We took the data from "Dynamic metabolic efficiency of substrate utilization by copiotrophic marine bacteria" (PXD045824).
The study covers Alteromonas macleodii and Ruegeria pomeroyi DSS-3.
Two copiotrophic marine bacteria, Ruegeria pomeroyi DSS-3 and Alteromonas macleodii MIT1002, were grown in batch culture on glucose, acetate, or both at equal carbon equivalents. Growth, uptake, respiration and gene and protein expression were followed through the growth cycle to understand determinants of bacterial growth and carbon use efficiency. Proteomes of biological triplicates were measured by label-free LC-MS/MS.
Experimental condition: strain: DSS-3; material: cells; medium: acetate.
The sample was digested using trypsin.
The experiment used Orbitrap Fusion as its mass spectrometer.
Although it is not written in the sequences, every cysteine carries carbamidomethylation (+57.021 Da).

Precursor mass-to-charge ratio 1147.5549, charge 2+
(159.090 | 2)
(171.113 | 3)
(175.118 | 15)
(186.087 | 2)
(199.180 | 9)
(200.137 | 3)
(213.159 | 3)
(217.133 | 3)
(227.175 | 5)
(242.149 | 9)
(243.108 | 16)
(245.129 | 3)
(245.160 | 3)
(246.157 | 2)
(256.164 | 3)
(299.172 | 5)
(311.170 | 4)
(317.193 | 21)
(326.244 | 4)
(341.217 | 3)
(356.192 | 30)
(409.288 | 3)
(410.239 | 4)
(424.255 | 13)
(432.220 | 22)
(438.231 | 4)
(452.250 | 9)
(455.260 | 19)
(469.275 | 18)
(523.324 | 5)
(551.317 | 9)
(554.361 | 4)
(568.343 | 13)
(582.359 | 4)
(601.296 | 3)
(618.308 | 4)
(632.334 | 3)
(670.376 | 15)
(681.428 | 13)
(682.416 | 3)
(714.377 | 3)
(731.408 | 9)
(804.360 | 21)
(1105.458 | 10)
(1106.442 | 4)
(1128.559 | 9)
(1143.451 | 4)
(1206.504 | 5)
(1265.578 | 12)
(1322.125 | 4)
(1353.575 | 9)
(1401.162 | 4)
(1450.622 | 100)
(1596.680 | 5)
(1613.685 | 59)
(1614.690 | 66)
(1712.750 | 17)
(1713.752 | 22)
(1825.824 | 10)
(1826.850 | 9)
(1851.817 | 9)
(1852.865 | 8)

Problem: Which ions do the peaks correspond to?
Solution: y1 (175.118); y2 (246.157); y3 (317.193); y4 (432.220); y7 (804.360); y10 (1105.458); y11 (1206.504); y12 (1353.575); y13 (1450.622); y14 (1613.685); y15 (1712.750); y16 (1825.824); b2 (227.175); b4 (341.217); b5 (469.275); b6 (582.359); b7 (681.428); b5-NH3 (452.250); a2 (199.180); a6 (554.361); int(IG) (171.113); int(GQ) (186.087); int(LV) (213.159); int(PF-CO) (217.133); int(QL) (242.149); int(GGQ) (243.108); int(PF) (245.129); int(GQL) (299.172); int(IGGQ) (356.192); imm(W) (159.090); y14 isotope (1614.690); y15 isotope (1713.752)

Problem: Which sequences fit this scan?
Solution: LIGGQLVYPFTGEDWADDAAR
Certainty: very high
Runners-up: none found

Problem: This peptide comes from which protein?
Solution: [acyl-carrier-protein] S-malonyltransferase (SPO0586, Q5LVV9, Ruegeria pomeroyi), residues 130 to 150.

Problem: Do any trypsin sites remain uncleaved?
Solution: No missed cleavages.

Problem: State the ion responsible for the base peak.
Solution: The ion observed at m/z 1450.622 is y13. It represents the last 13 residues (PFTGEDWADDAAR), charge 1+.

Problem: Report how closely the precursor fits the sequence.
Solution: The calculated m/z equals 1147.5580; accordingly, the error equals -2.7 ppm.